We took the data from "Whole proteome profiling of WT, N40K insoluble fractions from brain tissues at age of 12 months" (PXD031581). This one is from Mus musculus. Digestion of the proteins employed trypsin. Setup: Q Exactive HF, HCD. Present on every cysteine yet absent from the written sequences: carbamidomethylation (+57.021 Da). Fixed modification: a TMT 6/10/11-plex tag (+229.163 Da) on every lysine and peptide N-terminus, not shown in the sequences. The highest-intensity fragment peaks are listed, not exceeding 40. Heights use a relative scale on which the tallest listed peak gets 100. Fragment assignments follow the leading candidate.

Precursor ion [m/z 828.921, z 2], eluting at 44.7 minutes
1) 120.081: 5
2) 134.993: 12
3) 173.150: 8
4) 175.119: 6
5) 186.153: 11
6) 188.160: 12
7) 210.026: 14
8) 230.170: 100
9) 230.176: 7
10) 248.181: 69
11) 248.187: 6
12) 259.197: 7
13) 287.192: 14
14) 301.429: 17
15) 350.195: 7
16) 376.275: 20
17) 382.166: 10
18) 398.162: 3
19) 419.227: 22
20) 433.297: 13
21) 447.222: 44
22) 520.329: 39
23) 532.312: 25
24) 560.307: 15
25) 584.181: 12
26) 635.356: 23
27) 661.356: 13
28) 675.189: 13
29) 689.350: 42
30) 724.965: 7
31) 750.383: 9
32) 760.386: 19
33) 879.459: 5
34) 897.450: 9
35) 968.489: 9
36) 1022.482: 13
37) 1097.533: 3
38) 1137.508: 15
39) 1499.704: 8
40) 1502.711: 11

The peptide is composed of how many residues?
11 residues.

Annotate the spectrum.
- Imm-F, 120.08
- whole tag, 230.17
- a1, 259.20
- b1, 287.19
- y1, 376.28
- a2, 419.23
- y2, 433.30
- b2, 447.22
- y3, 520.33
- a3, 532.31
- b3, 560.31
- y4, 635.36
- a4, 661.36
- b4, 689.35
- y5, 750.38
- b5, 760.39
- y6, 897.45
- y7, 968.49
- b7, 1022.48
- y8, 1097.53
- b8, 1137.51

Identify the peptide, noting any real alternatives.
GCIEAFDDSGK
Confidence: confident, 99%